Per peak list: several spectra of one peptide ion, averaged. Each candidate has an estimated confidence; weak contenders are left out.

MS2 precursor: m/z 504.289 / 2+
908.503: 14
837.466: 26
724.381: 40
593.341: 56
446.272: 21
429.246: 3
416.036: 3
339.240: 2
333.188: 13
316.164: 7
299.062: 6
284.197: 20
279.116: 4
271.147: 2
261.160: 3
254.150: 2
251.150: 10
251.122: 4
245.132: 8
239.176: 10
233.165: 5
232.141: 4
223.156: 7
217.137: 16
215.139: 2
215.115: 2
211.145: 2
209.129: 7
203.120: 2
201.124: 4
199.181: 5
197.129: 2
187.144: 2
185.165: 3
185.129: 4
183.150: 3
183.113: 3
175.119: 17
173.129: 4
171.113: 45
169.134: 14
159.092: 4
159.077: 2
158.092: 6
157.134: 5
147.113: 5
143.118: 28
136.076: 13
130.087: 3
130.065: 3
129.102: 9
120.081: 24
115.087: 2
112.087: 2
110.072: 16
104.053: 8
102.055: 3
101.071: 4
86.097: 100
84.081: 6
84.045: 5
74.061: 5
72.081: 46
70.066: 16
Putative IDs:
1) VALMFLTGR [99%]
Mods: none
Theoretical neutral mass: 1006.5634 Da
Backbone bonds with an ion: 8 of 8
From protein: Aerobic respiration control protein ArcA (arcA, P0A9Q1)
Residues: 75-83
Species: Escherichia coli
Residues the ladder does not order: none
Explained peaks:
908.503: 14 = y(8)
837.466: 26 = y(7)
724.381: 40 = y(6)
593.341: 56 = y(5)
446.272: 21 = y(4)
429.246: 3 = y(4)-NH3
416.036: 3 = ?
339.240: 2 = ?
333.188: 13 = y(3)
316.164: 7 = y(3)-NH3
299.062: 6 = ?
284.197: 20 = b(3)
279.116: 4 = MF internal
271.147: 2 = ?
261.160: 3 = FL internal
254.150: 2 = ?
251.150: 10 = ?
251.122: 4 = MF-CO internal
245.132: 8 = LM internal
239.176: 10 = ?
233.165: 5 = FL-CO internal
232.141: 4 = y(2)
223.156: 7 = ?
217.137: 16 = LM-CO internal
215.139: 2 = LT internal
215.115: 2 = y(2)-NH3
211.145: 2 = ?
209.129: 7 = ?
203.120: 2 = ?
201.124: 4 = ?
199.181: 5 = ?
197.129: 2 = LT-H2O internal
187.144: 2 = LT-CO internal
185.165: 3 = ?
185.129: 4 = AL internal
183.150: 3 = ?
183.113: 3 = ?
175.119: 17 = y(1)
173.129: 4 = ?
171.113: 45 = b(2)
169.134: 14 = ?
159.092: 4 = ?
159.077: 2 = TG internal
158.092: 6 = y(1)-NH3
157.134: 5 = AL-CO internal
147.113: 5 = ?
143.118: 28 = a(2)
136.076: 13 = ?
130.087: 3 = ?
130.065: 3 = ?
129.102: 9 = ?
120.081: 24 = immonium F
115.087: 2 = ?
112.087: 2 = immonium R-NH3
110.072: 16 = ?
104.053: 8 = immonium M
102.055: 3 = ?
101.071: 4 = ?
86.097: 100 = immonium L/I
84.081: 6 = ?
84.045: 5 = ?
74.061: 5 = immonium T
72.081: 46 = immonium V
70.066: 16 = ?

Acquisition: The sample originates from Escherichia coli. Precursors were fragmented using HCD.